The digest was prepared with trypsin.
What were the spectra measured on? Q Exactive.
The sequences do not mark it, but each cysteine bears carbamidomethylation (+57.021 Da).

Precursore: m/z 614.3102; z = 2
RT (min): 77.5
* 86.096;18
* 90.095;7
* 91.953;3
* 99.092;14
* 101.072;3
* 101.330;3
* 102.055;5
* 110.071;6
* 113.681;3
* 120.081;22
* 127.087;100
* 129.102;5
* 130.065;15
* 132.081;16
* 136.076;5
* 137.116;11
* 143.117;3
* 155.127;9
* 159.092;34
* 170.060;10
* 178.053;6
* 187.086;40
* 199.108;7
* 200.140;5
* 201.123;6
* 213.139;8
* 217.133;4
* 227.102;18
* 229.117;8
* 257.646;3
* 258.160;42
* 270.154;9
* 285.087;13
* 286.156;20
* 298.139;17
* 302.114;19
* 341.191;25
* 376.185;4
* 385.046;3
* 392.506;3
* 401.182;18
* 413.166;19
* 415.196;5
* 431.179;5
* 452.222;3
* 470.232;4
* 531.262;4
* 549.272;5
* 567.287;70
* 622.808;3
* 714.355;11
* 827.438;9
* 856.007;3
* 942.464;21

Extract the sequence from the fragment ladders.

Neutral mass 1226.606 Da (precursor m/z 614.3102, 2+).

y ladder from the C-terminus, baseline water + proton = 19.018:
y1 155.127: +136.109 = K(+8.01)
y2 270.154: +115.027 = D
y3 341.191: +71.037 = A
y4 470.232: +129.041 = E
y5 567.287: +97.055 = P
y6 714.355: +147.068 = F
y7 827.438: +113.083 = L/I
y8 942.464: +115.026 = D
Remaining mass between the last y ion and MH+: 285.15 = a gap (could be E + R, or V + W, in either order)

b-ion ladder, read starting at the N-terminus, from a single proton (1.007):
b2 286.156: +285.149 = a gap (could be E + R, or V + W, in either order)
b3 401.182: +115.026 = D

From these steps alone: <gap 285.149>DLFPEADK(+8). Any L could be I.

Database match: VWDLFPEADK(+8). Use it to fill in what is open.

Gap 285.149 -> VW (285.148)
The peptide's calculated mass is 1226.606 Da.

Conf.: secure
What each peak is: 86.096 imm L/I; 102.055 imm E; 120.081 imm F; 137.116 y1-18; 155.127 y1; 159.092 imm W; 199.108 int(PE-28); 201.123 int(DL-28); 227.102 int(PE); 229.117 int(DL); 258.160 a2; 270.154 y2; 286.156 b2; 298.139 int(PEA); 302.114 int(WD); 341.191 y3; 376.185 int(DLF); 401.182 b3; 413.166 int(PEAD); 415.196 int(WDL); 452.222 y4-18; 470.232 y4; 549.272 y5-18; 567.287 y5; 714.355 y6; 827.438 y7; 942.464 y8